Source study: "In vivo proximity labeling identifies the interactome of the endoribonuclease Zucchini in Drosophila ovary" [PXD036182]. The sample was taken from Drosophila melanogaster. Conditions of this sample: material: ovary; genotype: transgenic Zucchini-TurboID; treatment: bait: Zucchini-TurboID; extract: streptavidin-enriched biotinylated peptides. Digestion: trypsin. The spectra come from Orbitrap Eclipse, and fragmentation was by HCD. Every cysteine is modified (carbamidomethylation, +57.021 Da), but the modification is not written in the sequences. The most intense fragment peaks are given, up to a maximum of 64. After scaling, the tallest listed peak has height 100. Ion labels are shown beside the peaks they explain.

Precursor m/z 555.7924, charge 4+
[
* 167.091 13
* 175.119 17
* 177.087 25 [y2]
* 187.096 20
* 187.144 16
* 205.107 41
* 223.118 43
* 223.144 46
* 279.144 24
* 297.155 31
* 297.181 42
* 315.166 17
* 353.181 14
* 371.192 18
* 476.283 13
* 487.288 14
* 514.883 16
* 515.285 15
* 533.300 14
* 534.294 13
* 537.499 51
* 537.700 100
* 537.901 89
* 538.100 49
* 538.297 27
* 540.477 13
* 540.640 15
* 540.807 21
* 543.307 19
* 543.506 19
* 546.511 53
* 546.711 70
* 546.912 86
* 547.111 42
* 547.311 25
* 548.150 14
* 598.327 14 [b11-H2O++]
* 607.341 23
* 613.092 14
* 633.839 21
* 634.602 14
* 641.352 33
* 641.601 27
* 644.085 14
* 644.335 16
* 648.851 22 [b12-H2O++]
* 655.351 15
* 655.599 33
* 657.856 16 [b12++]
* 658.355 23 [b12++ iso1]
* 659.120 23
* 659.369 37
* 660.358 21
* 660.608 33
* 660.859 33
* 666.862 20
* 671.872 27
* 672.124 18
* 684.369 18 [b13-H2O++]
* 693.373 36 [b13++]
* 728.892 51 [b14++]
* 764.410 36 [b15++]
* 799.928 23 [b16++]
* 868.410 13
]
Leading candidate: KDRLKEEAAATTAAAAAATTTSA, probability 0.90
Modifications: none
Chemical formula: C91H158N28O36
Matched intensity: 15%
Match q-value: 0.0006
Order not shown by the fragments: K1-T12, A17-T21, S22-A23